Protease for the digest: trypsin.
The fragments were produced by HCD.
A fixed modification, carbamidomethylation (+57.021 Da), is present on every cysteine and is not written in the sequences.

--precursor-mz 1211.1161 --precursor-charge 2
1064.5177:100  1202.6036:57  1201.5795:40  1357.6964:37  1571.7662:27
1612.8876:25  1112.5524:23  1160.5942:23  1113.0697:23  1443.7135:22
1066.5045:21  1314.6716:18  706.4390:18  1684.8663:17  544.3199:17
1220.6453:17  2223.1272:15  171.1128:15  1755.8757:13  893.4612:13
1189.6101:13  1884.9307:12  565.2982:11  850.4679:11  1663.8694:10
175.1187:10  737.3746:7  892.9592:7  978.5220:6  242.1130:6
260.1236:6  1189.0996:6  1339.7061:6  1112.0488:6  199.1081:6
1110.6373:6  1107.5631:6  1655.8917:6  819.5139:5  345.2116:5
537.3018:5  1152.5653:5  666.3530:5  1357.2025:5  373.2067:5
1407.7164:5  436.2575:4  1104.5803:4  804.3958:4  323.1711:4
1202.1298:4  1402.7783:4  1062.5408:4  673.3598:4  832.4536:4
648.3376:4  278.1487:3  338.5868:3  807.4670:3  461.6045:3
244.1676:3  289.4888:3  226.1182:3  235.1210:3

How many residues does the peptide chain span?
It has 21 residues.

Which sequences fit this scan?
TPPQLEALQELHPYMEGAQLR
Estimated confidence: 99%
Close rivals: none in contention

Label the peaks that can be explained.
a2 (171.1128), y1 (175.1187), b2 (199.1081), int. PQ (226.1182), int. HP (235.1210), b3-H2O (278.1487), int. PPQ (323.1711), int. PPQL (436.2575), b5 (537.3018), y5 (544.3199), int. PPQLE (565.2982), b6-H2O (648.3376), b6 (666.3530), y6 (673.3598), b7 (737.3746), y7 (804.3958), b8-H2O (832.4536), b8 (850.4679), b9 (978.5220), y9 (1064.5177), b10 (1107.5631), y19++ (1112.0488), y20++ (1160.5942), y10 (1201.5795), prec-H2O++ (1202.1298), prec-NH3++ (1202.6036), b11 (1220.6453), y11 (1314.6716), b12-H2O (1339.7061), b12 (1357.6964), y12 (1443.7135), y13 (1571.7662), y14 (1684.8663), y15 (1755.8757), y16 (1884.9307), y19 (2223.1272)

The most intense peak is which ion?
What appears at m/z 1064.5177 is y9, namely the last 9 residues (PYMEGAQLR), charge 1+.

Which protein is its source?
Nucleolar pre-ribosomal-associated protein 1 (URB1, O60287), residues 1101 to 1121.

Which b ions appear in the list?
b2, b5, b6, b7, b8, b9, b10, b11 and b12.

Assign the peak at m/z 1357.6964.
m/z 1357.6964 = b12; the first 12 residues (TPPQLEALQELH), charge 1+.